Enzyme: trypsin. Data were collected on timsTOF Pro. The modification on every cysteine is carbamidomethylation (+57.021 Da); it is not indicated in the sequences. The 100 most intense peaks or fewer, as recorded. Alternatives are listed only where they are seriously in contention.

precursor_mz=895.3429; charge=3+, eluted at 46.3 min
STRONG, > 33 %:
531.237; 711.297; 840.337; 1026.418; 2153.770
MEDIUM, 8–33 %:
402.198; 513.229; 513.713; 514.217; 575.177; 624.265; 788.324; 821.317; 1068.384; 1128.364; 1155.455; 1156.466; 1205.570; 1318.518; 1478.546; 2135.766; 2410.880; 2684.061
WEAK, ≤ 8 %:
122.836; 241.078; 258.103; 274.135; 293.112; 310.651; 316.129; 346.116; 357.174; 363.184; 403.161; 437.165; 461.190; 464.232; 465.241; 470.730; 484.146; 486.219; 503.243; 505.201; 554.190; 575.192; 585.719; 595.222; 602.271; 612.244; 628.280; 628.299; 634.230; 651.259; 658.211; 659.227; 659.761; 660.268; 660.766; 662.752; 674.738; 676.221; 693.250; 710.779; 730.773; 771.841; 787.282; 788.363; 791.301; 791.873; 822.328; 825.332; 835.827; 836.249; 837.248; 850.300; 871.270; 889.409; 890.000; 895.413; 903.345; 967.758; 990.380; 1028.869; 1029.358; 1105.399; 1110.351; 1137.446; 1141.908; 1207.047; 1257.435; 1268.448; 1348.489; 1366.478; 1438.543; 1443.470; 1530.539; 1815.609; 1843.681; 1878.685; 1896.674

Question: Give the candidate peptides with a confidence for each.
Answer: SSVQEPCDSDTCYEWESCTESK [very strong, 99%]

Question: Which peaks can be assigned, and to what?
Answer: 2153.77 -> y17; 711.30 -> y6; 1026.42 -> y8; 840.34 -> y7; 531.24 -> b5; 1156.47 -> y9 13C; 1155.46 -> y9; 1478.55 -> y11; 2135.77 -> y17-H2O; 514.22 -> b5-NH3; 513.23 -> b5-H2O; 1318.52 -> y10; 788.32 -> b7; 1068.38 -> y17-H2O++; 513.71 -> y8++; 402.20 -> b4; 575.18 -> internal PCDSD; 2410.88 -> y19; 624.27 -> y5; 363.18 -> y3; 1366.48 -> b12; 903.35 -> b8; 1141.91 -> y18++; 503.24 -> a5; 505.20 -> y8-NH3++; 1137.45 -> y9-H2O; 659.76 -> y10++; 660.27 -> y10++ 13C; 730.77 -> y11-H2O++; 1896.67 -> y15; 1878.69 -> y15-H2O; 651.26 -> y10-NH3++; 628.30 -> b6; 660.77 -> y10++ 13C2; 990.38 -> b9; 676.22 -> internal PCDSDT; 1028.87 -> y16++; 1105.40 -> b10; 464.23 -> y4; 1348.49 -> b12-H2O; 293.11 -> internal YE; 316.13 -> internal EW; 274.14 -> b3; 554.19 -> internal TCYE; 357.17 -> internal VQE; 403.16 -> internal WES

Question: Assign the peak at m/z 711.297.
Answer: m/z: 711.297 | Ion: y6 | Description: the last 6 residues (SCTESK), charge 1+

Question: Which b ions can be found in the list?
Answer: b3, b4, b5, b6, b7, b8, b9, b10 and b12.